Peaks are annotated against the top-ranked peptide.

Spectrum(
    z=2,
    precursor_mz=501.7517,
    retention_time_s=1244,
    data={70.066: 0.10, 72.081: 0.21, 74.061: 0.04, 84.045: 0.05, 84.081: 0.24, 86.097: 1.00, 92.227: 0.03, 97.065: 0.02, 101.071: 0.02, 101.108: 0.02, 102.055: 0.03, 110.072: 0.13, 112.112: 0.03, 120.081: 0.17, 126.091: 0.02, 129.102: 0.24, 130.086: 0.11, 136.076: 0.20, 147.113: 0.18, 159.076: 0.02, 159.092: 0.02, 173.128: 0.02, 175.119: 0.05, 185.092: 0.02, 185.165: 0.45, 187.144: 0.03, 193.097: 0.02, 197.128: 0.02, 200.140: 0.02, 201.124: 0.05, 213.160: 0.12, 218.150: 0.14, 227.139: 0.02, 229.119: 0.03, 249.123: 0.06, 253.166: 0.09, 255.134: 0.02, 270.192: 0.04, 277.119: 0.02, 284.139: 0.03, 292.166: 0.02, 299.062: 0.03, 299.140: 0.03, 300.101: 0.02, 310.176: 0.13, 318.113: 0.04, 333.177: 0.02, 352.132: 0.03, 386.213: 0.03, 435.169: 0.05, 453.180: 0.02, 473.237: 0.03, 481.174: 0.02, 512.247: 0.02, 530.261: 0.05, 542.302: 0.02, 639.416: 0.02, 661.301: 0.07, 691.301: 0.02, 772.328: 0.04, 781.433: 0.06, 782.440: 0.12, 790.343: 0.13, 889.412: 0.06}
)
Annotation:
* 147.113 = y1 +K
* 310.176 = y2 +Y
* 661.301 = y5 +MGY
* 790.343 = y6 +E
* 889.412 = y7 +V
* 213.160 = b2 +IV
* 473.237 = b4 +EM
* 530.261 = b5 +G
* 129.102 = y1-H2O
* 130.086 = y1-NH3
* 292.166 = y2-H2O
* 512.247 = y4-H2O
* 772.328 = y6-H2O
* 185.165 = a2
* 201.124 = int VE-CO
* 229.119 = int VE
* 300.101 = int EMG-H2O
* 318.113 = int EMG
* 352.132 = int MGY
* 481.174 = int EMGY
* 72.081 = imm V
* 84.045 = imm E-H2O
* 84.081 = imm K-NH3
* 86.097 = imm L/I
* 101.108 = imm K
* 102.055 = imm E
* 136.076 = imm Y
Top hit: IVEMGYYK
Estimated probability: 99%
Modifications: none
Formula: C47H71N9O13S
Calculated monoisotopic mass: 1001.4892 Da
Explained intensity: 69%
Backbone bonds with an ion: 7 of 7
Source protein: Larval serum protein 1 beta chain (Lsp1beta, P11996)
Location: 406-413
Taxon: Drosophila melanogaster
Neutral mass: 1001.489 Da
Order taken from the database: none

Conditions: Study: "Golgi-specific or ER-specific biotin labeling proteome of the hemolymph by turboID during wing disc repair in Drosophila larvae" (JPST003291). This sample is of Drosophila melanogaster origin. The sample: material: larval hemolymph; genotype: fat body Mgat2-V5-TurboID (Golgi-targeted); treatment: wing disc ablation. Digested with trypsin. Fragmentation by HCD; spectra measured on Q Exactive.